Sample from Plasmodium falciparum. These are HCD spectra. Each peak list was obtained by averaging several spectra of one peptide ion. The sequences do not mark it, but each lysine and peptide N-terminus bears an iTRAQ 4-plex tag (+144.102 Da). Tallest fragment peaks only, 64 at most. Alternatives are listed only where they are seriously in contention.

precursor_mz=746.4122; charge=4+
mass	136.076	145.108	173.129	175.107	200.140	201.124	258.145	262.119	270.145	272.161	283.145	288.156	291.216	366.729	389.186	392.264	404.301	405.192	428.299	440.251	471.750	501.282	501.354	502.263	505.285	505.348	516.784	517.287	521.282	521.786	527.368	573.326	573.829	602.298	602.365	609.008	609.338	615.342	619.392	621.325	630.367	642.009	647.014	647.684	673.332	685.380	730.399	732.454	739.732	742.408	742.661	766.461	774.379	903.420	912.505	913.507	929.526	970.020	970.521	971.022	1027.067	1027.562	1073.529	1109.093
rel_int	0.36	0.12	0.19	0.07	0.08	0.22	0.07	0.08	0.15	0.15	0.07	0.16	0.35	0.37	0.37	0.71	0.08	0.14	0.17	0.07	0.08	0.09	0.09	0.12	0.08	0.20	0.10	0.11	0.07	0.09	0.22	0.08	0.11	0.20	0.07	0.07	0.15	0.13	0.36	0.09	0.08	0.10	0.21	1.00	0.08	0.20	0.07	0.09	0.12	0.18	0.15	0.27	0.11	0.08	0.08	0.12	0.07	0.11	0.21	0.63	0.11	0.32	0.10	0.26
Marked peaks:
ion	m/z
y(1) +K	291.216
y(2) +T	392.264
y(3) +I	505.348
y(4) +N	619.392
y(5) +F	766.461
y(6) +Y	929.526
b(4)	732.454
b(4)++	366.729
b(6)++ +YN	505.285
b(12)++	913.507
b(12)+++	609.338
b(13)++ +D	971.022
b(13)+++	647.684
b(14)++ +I	1027.562
b(14)+++	685.380
b(15)++ +Y	1109.093
b(15)+++	739.732
y(4)-NH3	602.365
y(6)-NH3	912.505
internal-FN	262.119
imm(Y)	136.076
intact tag	145.108
Peptide: SLKDYNSTQKLDDIYFNITK - 99%
Elemental formula: C124[13C]12H216N30[15N]4O40
Cleavages seen: 10 of 19
Order not fixed by the main ion series: S1-D4, Y5-N6, S7-D12